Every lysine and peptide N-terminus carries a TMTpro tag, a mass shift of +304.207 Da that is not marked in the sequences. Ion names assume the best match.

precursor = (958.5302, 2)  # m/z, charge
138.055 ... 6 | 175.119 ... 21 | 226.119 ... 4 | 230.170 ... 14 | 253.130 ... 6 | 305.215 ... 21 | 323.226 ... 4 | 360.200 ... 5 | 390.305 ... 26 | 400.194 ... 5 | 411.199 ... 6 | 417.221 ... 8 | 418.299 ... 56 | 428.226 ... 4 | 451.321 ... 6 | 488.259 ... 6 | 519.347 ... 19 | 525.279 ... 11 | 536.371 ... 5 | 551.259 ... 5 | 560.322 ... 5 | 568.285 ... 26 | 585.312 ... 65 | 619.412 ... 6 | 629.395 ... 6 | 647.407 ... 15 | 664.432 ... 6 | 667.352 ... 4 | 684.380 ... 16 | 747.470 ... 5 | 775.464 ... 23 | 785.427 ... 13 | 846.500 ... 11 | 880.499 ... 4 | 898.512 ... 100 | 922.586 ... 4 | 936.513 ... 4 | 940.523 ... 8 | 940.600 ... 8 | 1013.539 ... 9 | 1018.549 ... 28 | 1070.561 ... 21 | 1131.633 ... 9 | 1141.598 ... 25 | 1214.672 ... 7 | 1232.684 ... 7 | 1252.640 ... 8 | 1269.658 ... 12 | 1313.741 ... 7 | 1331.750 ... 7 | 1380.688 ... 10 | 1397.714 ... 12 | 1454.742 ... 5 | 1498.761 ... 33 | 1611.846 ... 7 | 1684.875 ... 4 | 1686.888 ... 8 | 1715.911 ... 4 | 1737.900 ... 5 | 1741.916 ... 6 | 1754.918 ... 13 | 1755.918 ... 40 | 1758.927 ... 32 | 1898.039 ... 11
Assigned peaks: 175.119 y1, 226.119 PAG internal, 305.215 intact tag, 360.200 y3, 390.305 a1, 400.194 y4-NH3, 411.199 PAGGQ internal, 417.221 y4, 418.299 b1, 488.259 y5, 519.347 b2, 568.285 y6-NH3, 585.312 y6, 619.412 a3, 629.395 b3-H2O, 647.407 b3, 667.352 y7-NH3, 684.380 y7, 747.470 a4, 775.464 b4, 785.427 y8, 846.500 b5, 880.499 y9-H2O, 898.512 y9, 1013.539 y10, 1018.549 b7, 1070.561 y11, 1131.633 b8, 1141.598 y12, 1214.672 b9-H2O, 1232.684 b9, 1252.640 y13-NH3, 1269.658 y13, 1313.741 b10-H2O, 1331.750 b10, 1380.688 y14-NH3, 1397.714 y14, 1498.761 y15
Best match: LTQQAGDLTVPAGGQR, probability 99%
Chemical formula: C75[13C]7H139N23[15N]2O27
Precursor error: +0.6 ppm
Explained intensity: 74%
Backbone bonds with an ion: 14 of 15
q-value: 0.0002
Species: Mus musculus
Stretches of unproven order: G14-Q15

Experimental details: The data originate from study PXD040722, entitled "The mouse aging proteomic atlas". The biological material was derived from Mus musculus. Recorded for this sample: strain: C57BL/6J; genotype: wild type; mixed in run: ages 6, 15, 24 and 30 months. Digestion was done with trypsin. Acquisition was done on Orbitrap Fusion Lumos.